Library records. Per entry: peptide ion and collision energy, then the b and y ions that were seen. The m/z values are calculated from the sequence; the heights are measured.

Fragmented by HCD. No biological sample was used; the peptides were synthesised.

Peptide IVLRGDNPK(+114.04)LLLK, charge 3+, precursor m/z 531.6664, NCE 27
BEGIN PEAKS
147.113 130 "y1+"
213.160 140 "b2+"
260.197 110 "y2+"
373.281 70 "y3+"
384.722 20 "b7++"
413.281 360 "y6++"
470.303 30 "y7++"
482.345 10 "b4+"
486.365 130 "y4+"
554.317 40 "b9++"
610.859 40 "b10++"
634.378 40 "y10++"
654.393 80 "b6+"
667.401 60 "b11++"
690.920 999 "y11++"
723.943 30 "b12++"
728.503 40 "y5+"
740.454 500 "y12++"
768.436 260 "b7+"
825.556 50 "y6+"
END PEAKS

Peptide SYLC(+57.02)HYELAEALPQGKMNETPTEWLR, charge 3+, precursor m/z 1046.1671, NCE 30
BEGIN PEAKS
175.119 158 "y1+"
251.103 315 "b2+"
288.203 53 "y2+"
364.187 140 "b3+"
474.282 158 "y3+"
569.255 88 "b9++"
633.777 228 "b10++"
661.276 280 "b5+"
669.295 53 "b11++"
702.851 53 "y11++"
731.361 140 "y12++"
801.425 561 "y6+"
824.340 245 "b6+"
843.917 999 "y14++"
900.459 175 "y15++"
902.473 315 "y7+"
935.978 105 "y16++"
953.382 298 "b7+"
1000.499 53 "y17++"
1031.516 175 "y8+"
1036.017 88 "y18++"
1066.466 298 "b8+"
1137.503 298 "b9+"
1145.559 421 "y9+"
1157.081 88 "y20++"
1238.612 105 "y21++"
1266.546 245 "b10+"
1276.599 421 "y10+"
1307.142 105 "y22++"
1337.583 473 "b11+"
1450.667 333 "b12+"
1461.715 193 "y12+"
1589.774 35 "y13+"
1686.827 298 "y14+"
END PEAKS

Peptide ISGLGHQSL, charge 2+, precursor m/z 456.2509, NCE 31
BEGIN PEAKS
110.071 100 "Imm-H"
132.102 120 "y1+"
201.123 270 "b2+"
219.134 50 "y2+"
347.193 80 "y3+"
484.251 110 "y4+"
541.273 200 "y5+"
654.357 90 "y6+"
693.368 80 "b7+"
711.378 450 "y7+"
780.400 240 "b8+"
798.410 999 "y8+"
END PEAKS

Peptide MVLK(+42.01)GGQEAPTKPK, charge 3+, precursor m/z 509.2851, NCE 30
BEGIN PEAKS
147.113 40 "y1+"
231.116 380 "b2+"
244.166 270 "y2+"
285.684 280 "y5++"
314.678 20 "b6++"
321.203 80 "y6++"
344.200 50 "b3+"
372.261 70 "y3+"
378.707 60 "b7++"
443.229 60 "b8++"
478.264 20 "y9++"
506.775 190 "y10++"
514.306 130 "b4+"
570.361 999 "y5+"
591.828 410 "y11++"
628.349 60 "b6+"
641.398 200 "y6+"
648.370 839 "y12++"
697.904 210 "y13++"
756.407 120 "b7+"
770.441 120 "y7+"
885.450 130 "b8+"
898.499 20 "y8+"
955.521 30 "y9+"
1012.542 230 "y10+"
1182.648 10 "y11+"
END PEAKS

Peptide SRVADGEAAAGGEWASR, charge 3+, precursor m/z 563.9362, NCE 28
BEGIN PEAKS
175.119 60 "y1+"
262.151 70 "y2+"
333.188 120 "y3+"
358.172 60 "b7++"
381.680 20 "y7++"
393.691 270 "b8++"
414.246 20 "b4+"
417.199 80 "y8++"
429.209 210 "b9++"
464.728 40 "b10++"
493.239 30 "b11++"
519.267 270 "y4+"
529.273 80 "b5+"
586.294 40 "b6+"
648.310 80 "y5+"
705.331 320 "y6+"
715.337 410 "b7+"
762.353 999 "y7+"
786.374 609 "b8+"
833.390 450 "y8+"
857.411 390 "b9+"
904.427 110 "y9+"
928.448 60 "b10+"
985.470 30 "b11+"
1171.534 20 "b13+"
END PEAKS

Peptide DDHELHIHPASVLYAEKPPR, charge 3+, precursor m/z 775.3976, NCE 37
BEGIN PEAKS
175.119 280 "y1+"
272.172 110 "y2+"
368.120 420 "b3+"
369.224 699 "y3+"
497.163 579 "b4+"
497.319 769 "y4+"
499.228 310 "b8++"
583.273 270 "b10++"
610.247 440 "b5+"
626.362 220 "y5+"
626.789 190 "b11++"
664.372 150 "y12++"
697.399 559 "y6+"
747.306 919 "b6+"
860.462 999 "y7+"
973.547 609 "y8+"
997.449 390 "b8+"
1072.615 180 "y9+"
1159.647 390 "y10+"
1230.684 190 "y11+"
1327.737 929 "y12+"
1464.796 80 "y13+"
END PEAKS

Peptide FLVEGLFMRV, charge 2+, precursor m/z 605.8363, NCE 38
BEGIN PEAKS
261.160 839 "b2+"
274.187 40 "y2+"
360.228 30 "b3+"
405.228 50 "y3+"
546.292 20 "b5+"
552.296 150 "y4+"
665.380 70 "y5+"
722.402 739 "y6+"
851.444 999 "y7+"
950.513 819 "y8+"
1063.597 100 "y9+"
END PEAKS

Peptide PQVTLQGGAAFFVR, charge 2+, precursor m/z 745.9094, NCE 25
BEGIN PEAKS
175.119 120 "y1+"
226.119 869 "b2+"
325.187 649 "b3+"
421.256 130 "y3+"
426.235 290 "b4+"
539.319 210 "b5+"
568.324 40 "y4+"
639.361 160 "y5+"
667.377 330 "b6+"
697.383 50 "y13++"
710.398 60 "y6+"
724.399 140 "b7+"
767.420 200 "y7+"
824.441 999 "y8+"
952.500 899 "y9+"
1065.584 360 "y10+"
1166.632 679 "y11+"
1265.700 529 "y12+"
END PEAKS

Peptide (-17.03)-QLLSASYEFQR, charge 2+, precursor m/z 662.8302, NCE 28
BEGIN PEAKS
175.119 140 "y1+"
225.123 30 "b2+"
303.178 90 "y2+"
338.207 270 "b3+"
371.680 10 "y5++"
415.196 30 "y6++"
425.239 220 "b4+"
450.246 220 "y3+"
450.714 10 "y7++"
494.230 20 "y8++"
496.277 50 "b5+"
579.289 320 "y4+"
583.309 50 "b6+"
742.352 420 "y5+"
829.384 999 "y6+"
900.421 460 "y7+"
987.453 400 "y8+"
1100.537 10 "y9+"
END PEAKS

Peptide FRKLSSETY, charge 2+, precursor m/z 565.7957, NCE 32
BEGIN PEAKS
182.081 779 "y1+"
283.129 859 "y2+"
304.177 130 "b2+"
316.698 20 "b5++"
360.214 50 "b6++"
412.171 30 "y3+"
424.735 230 "b7++"
432.272 110 "b3+"
475.259 649 "b8++"
492.261 20 "y8++"
545.356 230 "b4+"
632.388 180 "b5+"
719.420 150 "b6+"
827.415 60 "y7+"
848.462 999 "b7+"
949.510 190 "b8+"
END PEAKS

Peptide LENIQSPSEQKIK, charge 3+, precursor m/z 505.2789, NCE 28
BEGIN PEAKS
147.113 90 "y1+"
243.134 490 "b2+"
260.197 40 "y2+"
357.177 250 "b3+"
388.292 40 "y3+"
415.243 260 "y7++"
458.759 160 "y8++"
470.261 100 "b4+"
516.350 50 "y4+"
522.788 230 "y9++"
579.330 200 "y10++"
598.320 60 "b5+"
636.351 999 "y11++"
645.393 60 "y5+"
684.362 20 "b12++"
685.352 30 "b6+"
700.873 549 "y12++"
732.425 120 "y6+"
829.478 480 "y7+"
916.510 420 "y8+"
1044.568 210 "y9+"
END PEAKS

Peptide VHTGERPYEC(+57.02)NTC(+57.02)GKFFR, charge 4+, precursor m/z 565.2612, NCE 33
BEGIN PEAKS
175.119 200 "y1+"
237.135 599 "b2+"
322.187 160 "y2+"
327.690 90 "y5++"
338.182 50 "b3+"
407.705 70 "y6++"
458.229 70 "y7++"
469.256 330 "y3+"
535.257 60 "b9++"
595.266 80 "y9++"
597.351 80 "y4+"
615.272 60 "b10++"
640.954 250 "y15+++"
654.372 460 "y5+"
674.637 999 "y16+++"
720.323 120 "y17+++"
789.845 50 "y12++"
814.403 350 "y6+"
915.451 150 "y7+"
960.928 70 "y15++"
1011.451 50 "y16++"
1029.493 60 "y8+"
END PEAKS

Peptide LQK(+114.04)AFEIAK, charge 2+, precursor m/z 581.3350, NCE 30
BEGIN PEAKS
147.113 220 "y1+"
218.150 300 "y2+"
242.150 430 "b2+"
331.234 150 "y3+"
416.222 20 "b6++"
460.277 130 "y4+"
460.764 140 "y7++"
484.288 240 "b3+"
524.793 240 "y8++"
555.325 60 "b4+"
607.345 230 "y5+"
678.382 589 "y6+"
702.393 40 "b5+"
831.436 100 "b6+"
920.520 999 "y7+"
944.520 60 "b7+"
1015.557 40 "b8+"
1048.579 60 "y8+"
END PEAKS

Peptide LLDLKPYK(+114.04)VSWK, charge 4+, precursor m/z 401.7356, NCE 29
BEGIN PEAKS
147.113 470 "y1+"
227.175 440 "b2+"
260.150 40 "y4++"
333.192 380 "y2+"
342.202 280 "b3+"
381.219 30 "y5++"
420.224 979 "y3+"
455.286 30 "b4+"
462.751 50 "y6++"
511.277 639 "y7++"
519.293 989 "y4+"
575.324 729 "y8++"
631.866 150 "y9++"
689.380 509 "y10++"
761.430 170 "y5+"
924.494 120 "y6+"
1021.547 999 "y7+"
END PEAKS